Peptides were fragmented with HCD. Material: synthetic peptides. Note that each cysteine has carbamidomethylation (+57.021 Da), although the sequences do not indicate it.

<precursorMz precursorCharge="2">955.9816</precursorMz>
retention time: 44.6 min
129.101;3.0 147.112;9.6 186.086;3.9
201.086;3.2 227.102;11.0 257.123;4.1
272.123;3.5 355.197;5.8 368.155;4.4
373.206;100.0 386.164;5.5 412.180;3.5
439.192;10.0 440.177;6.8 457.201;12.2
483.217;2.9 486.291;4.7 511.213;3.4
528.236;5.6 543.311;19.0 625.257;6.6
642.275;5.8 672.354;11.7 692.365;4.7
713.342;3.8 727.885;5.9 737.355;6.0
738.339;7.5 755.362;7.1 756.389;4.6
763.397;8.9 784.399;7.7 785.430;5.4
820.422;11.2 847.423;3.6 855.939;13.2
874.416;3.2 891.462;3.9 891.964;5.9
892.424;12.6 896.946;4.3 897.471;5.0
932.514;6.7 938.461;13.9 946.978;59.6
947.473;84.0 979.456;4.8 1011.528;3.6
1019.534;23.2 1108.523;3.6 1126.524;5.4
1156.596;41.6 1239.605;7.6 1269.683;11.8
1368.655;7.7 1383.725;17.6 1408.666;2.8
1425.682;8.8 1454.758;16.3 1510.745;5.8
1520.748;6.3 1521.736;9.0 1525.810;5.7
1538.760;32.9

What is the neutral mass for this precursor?
From (m/z − 1.00728) × 2 we get 1909.949 Da.

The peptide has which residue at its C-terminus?
Lysine, K.

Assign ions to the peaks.
147.112: y1
373.206: y3
486.291: y4
543.311: y5
672.354: y6
785.430: y7
932.514: y8
1019.534: y9
1156.596: y10
1269.683: y11
1383.725: y12
692.365: y12++
1454.758: y13
727.885: y13++
1525.810: y14
763.397: y14++
820.422: y15++
855.939: y16++
891.462: y17++
201.086: b2
272.123: b3
386.164: b4
457.201: b5
528.236: b6
642.275: b7
755.362: b8
892.424: b9
979.456: b10
1126.524: b11
1239.605: b12
1368.655: b13
1425.682: b14
713.342: b14++
1538.760: b15
129.101: y1-H2O
355.197: y3-H2O
847.423: y16-NH3++
368.155: b4-H2O
439.192: b5-H2O
440.177: b5-NH3
511.213: b6-NH3
625.257: b7-NH3
737.355: b8-H2O
738.339: b8-NH3
874.416: b9-H2O
1108.523: b11-H2O
1408.666: b14-NH3
1520.748: b15-H2O
1521.736: b15-NH3
946.978: precursor-H2O++
947.473: precursor-NH3++
186.086: internal AN
227.102: internal PE
257.123: internal AAN
891.964: y17++ iso1

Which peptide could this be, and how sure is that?
EAANAANIHSFIEGLPEK, near certain

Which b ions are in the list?
b2, b3, b4, b5, b6, b7, b8, b9, b10, b11, b12, b13, b14 and b15.

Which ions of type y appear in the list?
y1, y3, y4, y5, y6, y7, y8, y9, y10, y11, y12, y13, y14, y15, y16 and y17.

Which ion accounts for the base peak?
That peak, m/z 373.206, is y3: the last 3 residues (PEK), charge 1+.

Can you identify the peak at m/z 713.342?
The ion b14++ accounts for m/z 713.342: the first 14 residues (EAANAANIHSFIEG), charge 2+.